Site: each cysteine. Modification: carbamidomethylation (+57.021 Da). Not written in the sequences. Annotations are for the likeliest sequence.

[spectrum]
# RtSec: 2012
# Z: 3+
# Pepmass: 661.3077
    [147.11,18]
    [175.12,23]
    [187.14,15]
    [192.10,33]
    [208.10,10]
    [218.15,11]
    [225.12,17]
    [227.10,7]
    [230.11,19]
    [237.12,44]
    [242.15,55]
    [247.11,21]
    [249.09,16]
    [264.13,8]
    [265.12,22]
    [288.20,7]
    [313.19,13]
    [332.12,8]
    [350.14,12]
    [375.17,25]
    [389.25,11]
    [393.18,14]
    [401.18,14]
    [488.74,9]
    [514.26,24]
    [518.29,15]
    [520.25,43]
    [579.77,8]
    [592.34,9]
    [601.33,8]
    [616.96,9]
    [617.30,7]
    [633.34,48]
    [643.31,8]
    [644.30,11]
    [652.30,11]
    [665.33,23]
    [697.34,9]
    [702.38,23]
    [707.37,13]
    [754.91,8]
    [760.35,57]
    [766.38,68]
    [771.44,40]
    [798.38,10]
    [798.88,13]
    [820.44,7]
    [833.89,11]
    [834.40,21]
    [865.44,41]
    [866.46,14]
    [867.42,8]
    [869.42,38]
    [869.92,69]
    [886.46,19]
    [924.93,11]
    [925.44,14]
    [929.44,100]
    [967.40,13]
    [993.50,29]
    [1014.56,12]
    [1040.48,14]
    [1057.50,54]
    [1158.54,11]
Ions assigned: y1 = 175.12, b2 = 249.09, b3-H2O = 332.12, b3 = 350.14, y5 = 592.34, y6 = 707.37, y13^2 = 760.35, y7 = 820.44, y15^2 = 867.42
Possible sequences:
- TM(+15.99)TLPENDDELDSTTKR, 90%
Modified residues: oxidation on M2; Precursor mass error: +3.4 ppm; Bond coverage: 7 of 16; Species: Nasonia vitripennis; Observed mass: 1980.901 Da

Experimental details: The specimen is from Nasonia vitripennis. Digestion protease: trypsin. Measurements were performed with Q Exactive HF as the instrument.